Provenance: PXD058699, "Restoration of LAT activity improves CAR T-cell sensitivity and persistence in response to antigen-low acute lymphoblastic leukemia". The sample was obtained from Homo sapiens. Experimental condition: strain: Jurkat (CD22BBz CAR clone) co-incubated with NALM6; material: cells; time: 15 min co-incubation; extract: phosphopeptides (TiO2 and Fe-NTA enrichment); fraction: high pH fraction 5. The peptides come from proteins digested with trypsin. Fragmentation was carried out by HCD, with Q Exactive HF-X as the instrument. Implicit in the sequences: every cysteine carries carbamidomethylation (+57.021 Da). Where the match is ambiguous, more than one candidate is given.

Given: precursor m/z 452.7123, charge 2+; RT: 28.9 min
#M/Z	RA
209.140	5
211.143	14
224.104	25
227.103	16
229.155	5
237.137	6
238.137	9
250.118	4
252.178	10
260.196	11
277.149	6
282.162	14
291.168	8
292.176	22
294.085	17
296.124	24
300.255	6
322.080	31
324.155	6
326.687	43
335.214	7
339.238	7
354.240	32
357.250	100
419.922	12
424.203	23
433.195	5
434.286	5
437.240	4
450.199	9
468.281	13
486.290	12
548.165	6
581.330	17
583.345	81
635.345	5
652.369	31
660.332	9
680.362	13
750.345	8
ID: GPS(+79.97)PEPLK (prob. 99%)
Mods: phosphorylation on S3
Chemical formula: C37H62N9O15P
Matched intensity: 71%
Cleavages seen: 6 of 7
From protein: Centromere protein I (CENPI, Q92674)
Protein positions: 282-289
Organism: Homo sapiens
Residues the ladder does not order: L7-K8
Fragment ions: 211.143 is int. PL | 224.104 is b3-H3PO4 | 227.103 is int. PE | 260.196 is y2 | 292.176 is y5^2+ | 294.085 is a3 | 322.080 is b3 | 324.155 is int. PEP | 326.687 is y6-H3PO4^2+ | 339.238 is y3-H2O | 357.250 is y3 | 424.203 is y7^2+ | 437.240 is int. PEPL | 450.199 is b5-H3PO4 | 468.281 is y4-H2O | 486.290 is y4 | 583.345 is y5 | 652.369 is y6-H3PO4 | 660.332 is b7-H3PO4 | 750.345 is y6